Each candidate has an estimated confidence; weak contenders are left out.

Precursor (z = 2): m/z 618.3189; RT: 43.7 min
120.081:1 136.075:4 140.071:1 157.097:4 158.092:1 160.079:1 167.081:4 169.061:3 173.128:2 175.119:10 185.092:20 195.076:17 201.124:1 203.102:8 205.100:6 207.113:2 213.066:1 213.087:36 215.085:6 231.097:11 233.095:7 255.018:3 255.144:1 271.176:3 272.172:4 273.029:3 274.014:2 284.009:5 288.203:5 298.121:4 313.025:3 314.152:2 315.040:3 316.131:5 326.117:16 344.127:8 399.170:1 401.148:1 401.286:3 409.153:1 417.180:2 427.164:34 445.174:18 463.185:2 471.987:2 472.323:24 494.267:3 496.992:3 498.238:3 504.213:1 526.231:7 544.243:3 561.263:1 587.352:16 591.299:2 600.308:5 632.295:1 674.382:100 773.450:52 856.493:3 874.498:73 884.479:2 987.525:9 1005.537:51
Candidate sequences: {"[+42.0106]-STMTVSDAILR": "99%"}
Mods: acetylation on the N-terminus; Chemical formula: C51H90N14O19S; Precursor mass error: +0.4 ppm; Share of listed intensity explained: 72%; Bonds covered: 9 of 10; Protein: Sorting nexin-11 (SNX11, Q9Y5W9); Residues: 143-153; Species: Homo sapiens; Observed mass: 1234.623 Da; Stretches of unproven order: S1-T2
Fragment ions:
| m/z | ion |
|---|---|
| 158.092 | y1-NH3 |
| 173.128 | TV-CO internal |
| 175.119 | y1 |
| 201.124 | TV internal |
| 203.102 | a2 |
| 205.100 | TM-CO internal |
| 213.087 | b2-H2O |
| 215.085 | TM-H2O internal |
| 231.097 | b2 |
| 233.095 | TM internal |
| 271.176 | y2-NH3 |
| 288.203 | y2 |
| 344.127 | b3-H2O |
| 401.286 | y3 |
| 445.174 | b4-H2O |
| 463.185 | b4 |
| 472.323 | y4 |
| 494.267 | y9-H2O++ |
| 544.243 | b5-H2O |
| 587.352 | y5 |
| 674.382 | y6 |
| 773.450 | y7 |
| 856.493 | y8-H2O |
| 874.498 | y8 |
| 987.525 | y9-H2O |
| 1005.537 | y9 |

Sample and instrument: Origin (species): Homo sapiens. The protease here was trypsin. Fragmentation = HCD.